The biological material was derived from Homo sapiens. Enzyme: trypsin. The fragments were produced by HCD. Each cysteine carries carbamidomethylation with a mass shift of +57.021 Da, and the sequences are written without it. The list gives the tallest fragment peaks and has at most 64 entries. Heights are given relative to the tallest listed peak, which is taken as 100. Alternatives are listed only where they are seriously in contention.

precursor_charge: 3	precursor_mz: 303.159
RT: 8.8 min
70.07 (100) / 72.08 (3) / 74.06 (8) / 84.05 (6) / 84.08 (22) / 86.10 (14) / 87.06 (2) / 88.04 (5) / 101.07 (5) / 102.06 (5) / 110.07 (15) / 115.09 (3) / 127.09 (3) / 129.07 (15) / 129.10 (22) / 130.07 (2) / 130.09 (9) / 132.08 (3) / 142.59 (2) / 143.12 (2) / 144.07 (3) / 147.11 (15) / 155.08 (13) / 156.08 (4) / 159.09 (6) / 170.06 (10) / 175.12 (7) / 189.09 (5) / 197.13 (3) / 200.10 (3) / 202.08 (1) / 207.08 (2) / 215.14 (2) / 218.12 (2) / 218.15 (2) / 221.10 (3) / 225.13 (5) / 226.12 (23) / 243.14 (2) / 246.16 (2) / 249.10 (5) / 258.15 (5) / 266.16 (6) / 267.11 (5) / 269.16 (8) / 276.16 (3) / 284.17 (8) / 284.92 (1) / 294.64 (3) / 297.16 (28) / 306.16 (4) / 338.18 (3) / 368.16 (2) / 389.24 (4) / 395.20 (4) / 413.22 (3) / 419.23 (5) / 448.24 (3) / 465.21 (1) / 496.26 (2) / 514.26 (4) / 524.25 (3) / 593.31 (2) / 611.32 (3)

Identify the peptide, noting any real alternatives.
PGAAPTEHK
Estimated confidence: 0.99

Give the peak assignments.
m/z 147.11: y(1)
m/z 74.06: y(1)²⁺
m/z 284.17: y(2)
m/z 142.59: y(2)²⁺
m/z 413.22: y(3)
m/z 514.26: y(4)
m/z 611.32: y(5)
m/z 306.16: y(5)²⁺
m/z 155.08: b(2)
m/z 226.12: b(3)
m/z 297.16: b(4)
m/z 129.10: y(1)-H2O
m/z 130.09: y(1)-NH3
m/z 266.16: y(2)-H2O
m/z 395.20: y(3)-H2O
m/z 496.26: y(4)-H2O
m/z 593.31: y(5)-H2O
m/z 127.09: a(2)
m/z 269.16: a(4)
m/z 101.07: int. GA-CO
m/z 129.07: int. GA
m/z 200.10: int. GAA
m/z 249.10: int. EH-H2O
m/z 267.11: int. EH
m/z 368.16: int. TEH
m/z 465.21: int. PTEH
m/z 70.07: imm(P)
m/z 84.05: imm(E-H2O)
m/z 84.08: imm(K-NH3)
m/z 102.06: imm(E)
m/z 110.07: imm(H)

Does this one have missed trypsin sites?
None were missed.

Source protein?
Cell cycle and apoptosis regulator protein 2 (CCAR2, Q8N163), residues 792 to 800.

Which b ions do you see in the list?
b2, b3 and b4.

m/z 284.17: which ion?
The m/z 284.17 peak is y(2), meaning the last 2 residues (HK), charge 1+.